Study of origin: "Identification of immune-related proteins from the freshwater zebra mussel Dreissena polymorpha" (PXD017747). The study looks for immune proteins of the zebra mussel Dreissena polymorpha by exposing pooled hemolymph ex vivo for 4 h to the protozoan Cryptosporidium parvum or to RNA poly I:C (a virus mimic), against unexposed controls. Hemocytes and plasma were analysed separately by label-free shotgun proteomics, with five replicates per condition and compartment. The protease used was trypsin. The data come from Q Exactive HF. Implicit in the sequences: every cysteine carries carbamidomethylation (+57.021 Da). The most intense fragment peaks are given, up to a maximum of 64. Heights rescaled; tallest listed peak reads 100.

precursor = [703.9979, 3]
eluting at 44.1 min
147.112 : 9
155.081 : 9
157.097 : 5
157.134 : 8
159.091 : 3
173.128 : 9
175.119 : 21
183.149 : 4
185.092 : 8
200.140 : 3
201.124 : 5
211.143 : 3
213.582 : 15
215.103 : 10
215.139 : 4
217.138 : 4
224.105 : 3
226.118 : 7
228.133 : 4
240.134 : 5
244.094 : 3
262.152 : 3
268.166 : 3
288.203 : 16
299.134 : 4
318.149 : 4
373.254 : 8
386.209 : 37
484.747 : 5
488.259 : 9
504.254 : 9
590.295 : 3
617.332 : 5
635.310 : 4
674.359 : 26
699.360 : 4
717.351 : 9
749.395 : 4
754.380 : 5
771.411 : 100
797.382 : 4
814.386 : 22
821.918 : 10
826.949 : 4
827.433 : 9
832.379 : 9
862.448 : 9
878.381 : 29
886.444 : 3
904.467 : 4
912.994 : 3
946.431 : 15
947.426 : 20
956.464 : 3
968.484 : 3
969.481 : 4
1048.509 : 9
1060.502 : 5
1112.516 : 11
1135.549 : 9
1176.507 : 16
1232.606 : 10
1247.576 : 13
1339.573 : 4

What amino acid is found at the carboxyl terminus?
Arginine (R).

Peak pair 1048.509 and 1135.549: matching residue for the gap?
The gap comes to 87.040. The residue that fits is serine (S), residue mass 87.032.

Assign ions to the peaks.
175.119 = y1+, 262.152 = y2+, 504.254 = y4+, 617.332 = y5+, 674.359 = y6+, 771.411 = y7+, 386.209 = y7++, 1048.509 = y10+, 1135.549 = y11+, 1232.606 = y12+, 488.259 = b4+, 318.149 = b5++, 878.381 = b7+, 1176.507 = b11+, 1339.573 = b12+, 754.380 = y7-NH3+, 699.360 = b6-CH4SO+, 814.386 = b7-CH4SO+, 1112.516 = b11-CH4SO+, 155.081 = int(PG), 157.097 = int(SP-CO), 185.092 = int(SP), 200.140 = int(LN-CO), 228.133 = int(LN), 244.094 = int(QD), 268.166 = int(PGL), 299.134 = int(PSGG)

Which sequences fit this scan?
- RSPFM(ox)QDPSGGYPGLNQSR - high, 99%

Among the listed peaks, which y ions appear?
y1, y2, y4, y5, y6, y7, y10, y11 and y12.